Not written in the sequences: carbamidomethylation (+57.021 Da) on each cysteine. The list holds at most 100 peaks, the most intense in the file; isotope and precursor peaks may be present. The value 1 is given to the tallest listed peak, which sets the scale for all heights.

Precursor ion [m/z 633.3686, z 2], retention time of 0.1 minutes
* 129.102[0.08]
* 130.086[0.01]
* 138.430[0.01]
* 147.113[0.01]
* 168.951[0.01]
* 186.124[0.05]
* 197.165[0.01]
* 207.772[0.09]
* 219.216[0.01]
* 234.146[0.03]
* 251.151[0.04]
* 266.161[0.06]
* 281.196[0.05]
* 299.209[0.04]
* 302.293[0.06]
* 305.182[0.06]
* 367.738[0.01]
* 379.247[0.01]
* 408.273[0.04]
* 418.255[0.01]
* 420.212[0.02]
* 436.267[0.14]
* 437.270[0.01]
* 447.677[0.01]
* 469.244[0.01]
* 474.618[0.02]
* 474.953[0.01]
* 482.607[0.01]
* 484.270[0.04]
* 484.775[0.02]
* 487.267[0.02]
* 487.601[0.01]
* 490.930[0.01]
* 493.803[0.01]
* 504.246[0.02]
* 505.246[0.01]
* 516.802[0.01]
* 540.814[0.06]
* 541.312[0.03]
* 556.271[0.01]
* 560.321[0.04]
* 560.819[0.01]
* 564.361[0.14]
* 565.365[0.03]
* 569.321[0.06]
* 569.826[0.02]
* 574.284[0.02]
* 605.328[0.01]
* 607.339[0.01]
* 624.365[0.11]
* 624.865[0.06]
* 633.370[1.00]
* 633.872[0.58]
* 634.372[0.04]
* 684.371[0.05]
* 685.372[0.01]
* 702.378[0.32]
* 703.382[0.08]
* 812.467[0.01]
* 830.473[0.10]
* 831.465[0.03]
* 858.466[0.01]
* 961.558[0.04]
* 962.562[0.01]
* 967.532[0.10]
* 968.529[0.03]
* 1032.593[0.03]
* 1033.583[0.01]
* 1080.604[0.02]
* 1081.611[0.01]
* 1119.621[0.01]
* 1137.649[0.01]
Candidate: GKLHKPGKDASK - near certain, 99%
PTMs: none; Monoisotopic mass: 1264.7252 Da; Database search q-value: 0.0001; Source protein: Myelin protein P0 (MPZ, P25189); Protein's organism: Homo sapiens
Ions assigned:
129.102 → y1-H2O
130.086 → y1-NH3
147.113 → y1
186.124 → b2
234.146 → y2
251.151 → internal-LH
266.161 → internal-HK
281.196 → b3-H2O
299.209 → b3
305.182 → y3
379.247 → internal-KLH
408.273 → a4
418.255 → b4-H2O
420.212 → y4
436.267 → b4
437.270 → b4 isotope
469.244 → internal-PGKDA
484.270 → y9 2+
484.775 → y9 2+ isotope
516.802 → b10 2+
540.814 → y10 2+
541.312 → y10 2+ isotope
556.271 → internal-PGKDAS
560.321 → b11 2+
560.819 → b11 2+ isotope
564.361 → b5
565.365 → b5 isotope
605.328 → y6
624.365 → precursor-H2O 2+
624.865 → precursor-H2O 2+ isotope
633.370 → precursor 2+
633.872 → precursor 2+ isotope
634.372 → precursor 2+ 2nd isotope
684.371 → y7-H2O
685.372 → y7-H2O isotope
702.378 → y7
703.382 → y7 isotope
812.467 → y8-H2O
830.473 → y8
961.558 → b9
962.562 → b9 isotope
967.532 → y9
968.529 → y9 isotope
1032.593 → b10
1080.604 → y10
1081.611 → y10 isotope
1119.621 → b11

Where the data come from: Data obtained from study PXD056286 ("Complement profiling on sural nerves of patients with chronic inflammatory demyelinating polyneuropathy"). In terms of species, the sample is from Homo sapiens. Sample details: material: sural nerve. Peptides were produced with trypsin as the protease. The measurements used Q Exactive HF as the mass spectrometer and HCD for fragmentation.